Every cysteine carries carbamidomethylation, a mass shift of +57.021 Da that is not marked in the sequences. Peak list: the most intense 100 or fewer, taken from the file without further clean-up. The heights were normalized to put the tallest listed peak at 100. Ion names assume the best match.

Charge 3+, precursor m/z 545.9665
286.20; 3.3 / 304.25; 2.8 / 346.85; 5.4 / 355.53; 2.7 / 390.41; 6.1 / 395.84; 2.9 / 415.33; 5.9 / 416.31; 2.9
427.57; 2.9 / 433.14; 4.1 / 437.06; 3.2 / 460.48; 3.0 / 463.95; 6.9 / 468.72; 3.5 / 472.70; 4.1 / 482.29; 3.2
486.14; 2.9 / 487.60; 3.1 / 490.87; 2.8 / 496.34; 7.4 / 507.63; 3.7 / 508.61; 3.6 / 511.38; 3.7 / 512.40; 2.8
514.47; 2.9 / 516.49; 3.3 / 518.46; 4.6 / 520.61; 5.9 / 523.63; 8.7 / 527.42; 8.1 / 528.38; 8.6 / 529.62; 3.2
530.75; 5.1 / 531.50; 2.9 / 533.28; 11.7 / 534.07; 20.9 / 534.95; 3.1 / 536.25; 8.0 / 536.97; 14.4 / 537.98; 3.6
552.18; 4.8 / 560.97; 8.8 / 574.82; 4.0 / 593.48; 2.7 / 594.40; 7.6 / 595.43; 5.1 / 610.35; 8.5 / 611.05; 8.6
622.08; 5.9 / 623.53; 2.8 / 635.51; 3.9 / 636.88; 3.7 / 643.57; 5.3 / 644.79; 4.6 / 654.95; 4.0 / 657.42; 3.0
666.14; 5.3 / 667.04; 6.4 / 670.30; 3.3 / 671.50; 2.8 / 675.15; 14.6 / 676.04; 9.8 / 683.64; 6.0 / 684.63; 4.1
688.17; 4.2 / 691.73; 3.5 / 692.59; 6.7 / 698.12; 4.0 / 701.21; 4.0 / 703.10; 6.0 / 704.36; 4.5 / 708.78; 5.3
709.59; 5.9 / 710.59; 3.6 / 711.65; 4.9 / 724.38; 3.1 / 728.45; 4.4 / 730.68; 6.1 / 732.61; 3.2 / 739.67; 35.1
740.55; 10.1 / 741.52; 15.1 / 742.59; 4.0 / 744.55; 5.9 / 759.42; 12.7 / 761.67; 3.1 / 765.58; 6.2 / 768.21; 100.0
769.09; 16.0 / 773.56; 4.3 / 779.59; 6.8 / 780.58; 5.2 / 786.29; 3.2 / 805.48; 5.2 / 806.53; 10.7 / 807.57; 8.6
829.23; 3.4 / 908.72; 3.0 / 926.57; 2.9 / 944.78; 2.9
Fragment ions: 482.29 -> y4, 741.52 -> b13^2+, 611.05 -> y11-H2O^2+
Likeliest peptide: HIFNSETDPITLIK(+8) - 98%
PTMs: a heavy SILAC label on K14
Precursor mass error: +1.1 ppm
Explained intensity: 4%
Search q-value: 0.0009
From protein: Uncharacterized protein (NWMN_0632, A0A0H3K7D8)
Residues: 162-175
Measured neutral mass: 1634.878 Da
Order not fixed by the main ion series: H1-I10, T11-I13

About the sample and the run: The sample was prepared from Staphylococcus aureus subsp. aureus str. Newman. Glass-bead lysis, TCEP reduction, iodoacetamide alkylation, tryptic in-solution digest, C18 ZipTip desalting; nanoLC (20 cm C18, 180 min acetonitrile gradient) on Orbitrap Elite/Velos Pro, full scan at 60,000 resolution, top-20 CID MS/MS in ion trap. enzyme=trypsin. The experiment used CID for fragmentation. The fragment scans are low resolution (about ±0.5 m/z).